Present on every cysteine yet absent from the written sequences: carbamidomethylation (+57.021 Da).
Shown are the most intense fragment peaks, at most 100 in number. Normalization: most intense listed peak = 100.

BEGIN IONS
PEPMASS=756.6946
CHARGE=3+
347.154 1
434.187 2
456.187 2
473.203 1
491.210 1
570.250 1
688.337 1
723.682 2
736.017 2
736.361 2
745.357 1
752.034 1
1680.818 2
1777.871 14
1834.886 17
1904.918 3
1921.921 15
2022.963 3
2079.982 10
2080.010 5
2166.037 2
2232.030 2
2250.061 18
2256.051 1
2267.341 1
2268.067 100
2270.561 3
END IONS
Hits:
#1 TSGTSGPPK[+86.0368]MAEHSHCSLGIK | 0.40
Measured neutral mass: 2267.062 Da
Fragment matches:
* 347.154 = b4
* 434.187 = b5
* 473.203 = b6-H2O
* 491.210 = b6
* 570.250 = b7-H2O
* 1680.818 = y14
* 1777.871 = y15
* 1834.886 = y16
* 1921.921 = y17
* 2022.963 = y18
* 2079.982 = y19
* 2268.067 = precursor

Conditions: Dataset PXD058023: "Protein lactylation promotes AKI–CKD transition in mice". Origin (species): Mus musculus. Sample conditions: material: kidney. The enzyme used for digestion was trypsin. Run on timsTOF Pro. Processing: isotope clusters collapsed and converted to charge 1; other peaks left as measured.